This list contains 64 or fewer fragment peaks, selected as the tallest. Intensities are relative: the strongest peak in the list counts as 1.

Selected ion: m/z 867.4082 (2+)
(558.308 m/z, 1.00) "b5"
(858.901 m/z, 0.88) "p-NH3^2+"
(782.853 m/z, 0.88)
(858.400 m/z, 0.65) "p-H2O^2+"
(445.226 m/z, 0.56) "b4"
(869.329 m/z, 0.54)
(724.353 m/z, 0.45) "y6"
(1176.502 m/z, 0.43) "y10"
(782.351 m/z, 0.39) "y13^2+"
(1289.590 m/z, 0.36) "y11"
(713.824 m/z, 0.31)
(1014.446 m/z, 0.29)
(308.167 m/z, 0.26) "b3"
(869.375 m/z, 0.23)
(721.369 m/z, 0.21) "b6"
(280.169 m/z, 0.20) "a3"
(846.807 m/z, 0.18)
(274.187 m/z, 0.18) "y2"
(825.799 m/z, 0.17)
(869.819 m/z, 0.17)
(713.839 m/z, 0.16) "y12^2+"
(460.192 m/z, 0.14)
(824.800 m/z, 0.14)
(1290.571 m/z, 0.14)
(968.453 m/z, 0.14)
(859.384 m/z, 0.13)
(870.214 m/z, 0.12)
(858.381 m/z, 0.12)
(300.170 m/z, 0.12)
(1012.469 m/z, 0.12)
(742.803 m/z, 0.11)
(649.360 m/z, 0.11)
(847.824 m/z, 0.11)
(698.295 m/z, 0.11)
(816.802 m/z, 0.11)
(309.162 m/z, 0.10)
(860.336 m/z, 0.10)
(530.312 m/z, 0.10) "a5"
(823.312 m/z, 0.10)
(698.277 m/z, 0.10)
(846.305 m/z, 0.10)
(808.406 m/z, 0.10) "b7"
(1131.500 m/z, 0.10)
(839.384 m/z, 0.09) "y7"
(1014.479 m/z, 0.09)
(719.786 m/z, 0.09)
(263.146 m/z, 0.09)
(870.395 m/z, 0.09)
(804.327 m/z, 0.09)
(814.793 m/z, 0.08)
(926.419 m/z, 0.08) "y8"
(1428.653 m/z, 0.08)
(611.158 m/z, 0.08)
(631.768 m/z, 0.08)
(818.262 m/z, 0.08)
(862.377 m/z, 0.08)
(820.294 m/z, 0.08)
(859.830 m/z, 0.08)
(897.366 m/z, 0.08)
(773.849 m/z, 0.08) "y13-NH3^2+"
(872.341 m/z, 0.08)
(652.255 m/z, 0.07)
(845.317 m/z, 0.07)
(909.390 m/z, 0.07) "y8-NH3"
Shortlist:
#1 LGHHIYSSDSSFEVR [99%]
Modified residues: none
Precursor error: -8.7 ppm
Matched intensity: 49%
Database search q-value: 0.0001
Residues the ladder does not order: L1-G2, S10-E13, V14-R15

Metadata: The proteins had been digested by trypsin. Acquired on timsTOF Pro.